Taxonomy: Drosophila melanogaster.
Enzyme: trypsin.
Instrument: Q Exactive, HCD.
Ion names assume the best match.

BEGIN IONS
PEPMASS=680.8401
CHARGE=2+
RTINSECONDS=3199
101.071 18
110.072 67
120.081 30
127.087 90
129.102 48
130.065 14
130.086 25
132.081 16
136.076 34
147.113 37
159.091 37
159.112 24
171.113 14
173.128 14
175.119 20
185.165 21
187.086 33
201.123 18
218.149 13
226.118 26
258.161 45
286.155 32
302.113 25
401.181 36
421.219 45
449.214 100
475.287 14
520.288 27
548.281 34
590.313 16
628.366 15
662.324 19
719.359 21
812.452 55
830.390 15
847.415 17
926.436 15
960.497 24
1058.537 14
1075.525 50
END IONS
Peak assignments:
147.113,y1
475.287,y4
590.313,y5
719.359,y6
847.415,y7
960.497,y8
1075.525,y9
286.155,b2
401.181,b3
129.102,y1-H2O
130.086,y1-NH3
830.390,y7-NH3
258.161,a2
101.071,immonium Q
159.091,immonium W
First choice: VWDLQEDNTLK (99%)
Modified residues: none
Elemental formula: C60H93N15O21
Precursor mass error: -1.0 ppm
Explained intensity: 36%
Organism: Drosophila melanogaster
Residues the ladder does not order: V1-W2, N8-L10